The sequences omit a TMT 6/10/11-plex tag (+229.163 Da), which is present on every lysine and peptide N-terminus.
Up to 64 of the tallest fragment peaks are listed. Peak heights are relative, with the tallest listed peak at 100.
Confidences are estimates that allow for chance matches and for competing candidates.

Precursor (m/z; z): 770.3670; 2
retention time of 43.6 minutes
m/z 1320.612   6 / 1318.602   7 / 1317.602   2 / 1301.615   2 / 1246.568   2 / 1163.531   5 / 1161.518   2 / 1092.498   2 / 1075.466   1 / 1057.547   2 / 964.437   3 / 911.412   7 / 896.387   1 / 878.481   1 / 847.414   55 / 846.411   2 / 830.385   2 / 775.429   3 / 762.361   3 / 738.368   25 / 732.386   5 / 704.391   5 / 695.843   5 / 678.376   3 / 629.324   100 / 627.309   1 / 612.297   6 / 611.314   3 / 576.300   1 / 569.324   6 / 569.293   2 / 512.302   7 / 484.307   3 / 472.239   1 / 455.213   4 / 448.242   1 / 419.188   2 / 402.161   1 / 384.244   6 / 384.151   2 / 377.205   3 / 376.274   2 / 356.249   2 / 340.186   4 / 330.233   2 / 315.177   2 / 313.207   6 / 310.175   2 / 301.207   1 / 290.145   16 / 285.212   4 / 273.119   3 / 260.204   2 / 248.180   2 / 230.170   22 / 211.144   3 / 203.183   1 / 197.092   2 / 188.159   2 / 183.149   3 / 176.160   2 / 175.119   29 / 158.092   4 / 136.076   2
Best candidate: M[Oxidation]AQGYDPLEDR
Confidence: 0.99
Monoisotopic mass: 1538.7238 Da; Mass error: -2.8 ppm; Share of listed intensity explained: 79%; Cleavages seen: 7 of 10; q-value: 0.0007; Protein match: GH09380p1 (Dmel\CG42376, B7Z107); Location: 74-84; Residues the ladder does not order: G4-D6, P7-L8
Peak assignments:
m/z 1320.612   6 [?] / 1318.602   7 [?] / 1317.602   2 [?] / 1301.615   2 [b(10)-CH4SO] / 1246.568   2 [?] / 1163.531   5 [y(10)] / 1161.518   2 [?] / 1092.498   2 [y(9)] / 1075.466   1 [y(9)-NH3] / 1057.547   2 [b(8)-CH4SO] / 964.437   3 [y(8)] / 911.412   7 [b(6)] / 896.387   1 [?] / 878.481   1 [?] / 847.414   55 [b(6)-CH4SO] / 846.411   2 [?] / 830.385   2 [?] / 775.429   3 [?] / 762.361   3 [?] / 738.368   25 [precursor-CH4SO++] / 732.386   5 [b(5)-CH4SO] / 704.391   5 [?] / 695.843   5 [?] / 678.376   3 [?] / 629.324   100 [y(5)] / 627.309   1 [?] / 612.297   6 [y(5)-NH3] / 611.314   3 [y(5)-H2O] / 576.300   1 [b(3)] / 569.324   6 [b(4)-CH4SO] / 569.293   2 [?] / 512.302   7 [b(3)-CH4SO] / 484.307   3 [?] / 472.239   1 [?] / 455.213   4 [internal DPLE] / 448.242   1 [b(2)] / 419.188   2 [y(3)] / 402.161   1 [y(3)-NH3] / 384.244   6 [b(2)-CH4SO] / 384.151   2 [?] / 377.205   3 [b(1)] / 376.274   2 [?] / 356.249   2 [?] / 340.186   4 [internal PLE] / 330.233   2 [?] / 315.177   2 [?] / 313.207   6 [?] / 310.175   2 [?] / 301.207   1 [?] / 290.145   16 [y(2)] / 285.212   4 [?] / 273.119   3 [y(2)-NH3] / 260.204   2 [?] / 248.180   2 [?] / 230.170   22 [tag ion] / 211.144   3 [internal PL] / 203.183   1 [?] / 197.092   2 [?] / 188.159   2 [?] / 183.149   3 [internal PL-CO] / 176.160   2 [?] / 175.119   29 [y(1)] / 158.092   4 [y(1)-NH3] / 136.076   2 [Y immonium]

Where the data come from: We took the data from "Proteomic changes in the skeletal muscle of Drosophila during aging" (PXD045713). Species: Drosophila melanogaster. Recorded for this sample: run type: fraction series; strain: w1118; material: thorax (skeletal muscle), male; mixed conditions: age 1 week and 8 weeks; fraction: 7. Digest: trypsin. Tandem mass spectra were obtained on Orbitrap Fusion by means of HCD fragmentation.